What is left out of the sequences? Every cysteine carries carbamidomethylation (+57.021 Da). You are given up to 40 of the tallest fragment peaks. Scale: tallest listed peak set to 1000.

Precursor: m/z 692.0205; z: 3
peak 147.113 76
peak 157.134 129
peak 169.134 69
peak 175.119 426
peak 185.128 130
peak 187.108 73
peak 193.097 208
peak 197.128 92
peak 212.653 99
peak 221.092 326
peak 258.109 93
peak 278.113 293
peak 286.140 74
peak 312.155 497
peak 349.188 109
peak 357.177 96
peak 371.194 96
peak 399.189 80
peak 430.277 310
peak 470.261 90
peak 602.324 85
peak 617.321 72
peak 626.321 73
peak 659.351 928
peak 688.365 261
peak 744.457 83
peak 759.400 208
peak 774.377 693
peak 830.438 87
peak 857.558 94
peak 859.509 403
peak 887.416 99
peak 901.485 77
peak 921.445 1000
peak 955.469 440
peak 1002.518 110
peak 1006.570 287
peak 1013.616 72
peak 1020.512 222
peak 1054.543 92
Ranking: {"IAGEVSSPVDVVFDGGDAALR": "99%"}
Modified residues: none; Precursor error: +0.9 ppm; Bonds covered: 11 of 20; From protein: Leucine--tRNA ligase (leuS, A0A4Y4B777); Position in protein: 684-704; Neutral mass: 2073.040 Da
Interpreted peaks:
ion	m/z
y9	921.445
y7	659.351
y8	774.377
int PVD	312.155
b10	955.469
y1	175.119
y4	430.277
y10	1020.512
b2	185.128
a2	157.134
b4	371.194
int AGEV	357.177
int AGE	258.109
b11	1054.543
int PV	197.128
b5	470.261
y6	602.324
int SPVD	399.189
int GEV	286.140
int VS	187.108
b7-H2O	626.321
int PV-CO	169.134
Probably co-isolated: ADKGTDAIDLATAAAAEAIER, 3+, precursor 691.69. Ions: y6 688.365, y7 759.400, y8 830.438, b9 887.416, y10 1002.518

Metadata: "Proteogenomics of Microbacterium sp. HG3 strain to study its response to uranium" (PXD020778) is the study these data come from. The sample was taken from Microbacterium sp. Recorded for this sample: strain: HG3. Digestion: trypsin. What were the spectra measured on? Q Exactive HF.